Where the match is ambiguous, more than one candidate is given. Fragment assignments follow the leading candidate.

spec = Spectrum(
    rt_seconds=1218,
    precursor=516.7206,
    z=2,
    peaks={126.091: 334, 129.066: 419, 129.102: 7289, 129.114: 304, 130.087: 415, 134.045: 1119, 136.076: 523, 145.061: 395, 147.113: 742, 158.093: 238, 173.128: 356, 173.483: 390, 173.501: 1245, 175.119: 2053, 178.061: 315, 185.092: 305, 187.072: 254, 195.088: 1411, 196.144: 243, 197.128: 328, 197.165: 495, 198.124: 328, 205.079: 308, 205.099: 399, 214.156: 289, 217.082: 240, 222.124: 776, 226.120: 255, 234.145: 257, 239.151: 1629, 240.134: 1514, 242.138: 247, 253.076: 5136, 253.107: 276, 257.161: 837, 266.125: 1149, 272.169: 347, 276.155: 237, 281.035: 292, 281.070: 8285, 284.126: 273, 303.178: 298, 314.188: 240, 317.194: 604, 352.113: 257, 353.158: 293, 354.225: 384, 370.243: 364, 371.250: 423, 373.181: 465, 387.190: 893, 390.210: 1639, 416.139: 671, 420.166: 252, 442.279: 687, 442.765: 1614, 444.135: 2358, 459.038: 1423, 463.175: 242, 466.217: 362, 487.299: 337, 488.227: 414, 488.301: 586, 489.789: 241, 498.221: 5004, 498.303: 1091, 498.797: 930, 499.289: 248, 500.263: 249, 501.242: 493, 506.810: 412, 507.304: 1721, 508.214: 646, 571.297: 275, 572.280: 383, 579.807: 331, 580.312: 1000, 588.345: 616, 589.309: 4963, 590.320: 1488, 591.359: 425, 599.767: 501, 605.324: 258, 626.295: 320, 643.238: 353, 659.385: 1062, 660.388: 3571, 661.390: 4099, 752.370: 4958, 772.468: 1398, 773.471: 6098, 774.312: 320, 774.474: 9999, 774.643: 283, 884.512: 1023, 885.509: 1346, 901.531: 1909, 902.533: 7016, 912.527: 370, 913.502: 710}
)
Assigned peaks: 175.119 y1 | 303.178 y2 | 390.210 y3 | 589.309 y5 | 752.370 y6 | 281.070 b2 | 444.135 b3 | 158.093 y1-NH3 | 373.181 y3-NH3 | 500.263 y4-H2O | 501.242 y4-NH3 | 571.297 y5-H2O | 572.280 y5-NH3 | 253.076 a2 | 416.139 a3 | 129.114 imm(R) | 136.076 imm(Y)
ID: C[Pyro-carbamidomethyl]HYAQSQR (confidence 65%)
Neutral mass: 1031.427 Da

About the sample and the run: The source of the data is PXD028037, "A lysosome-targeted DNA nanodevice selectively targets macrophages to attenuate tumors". Sample: Mus musculus. Enzyme used for proteolysis: trypsin. Run on Orbitrap Fusion Lumos, fragmented with HCD.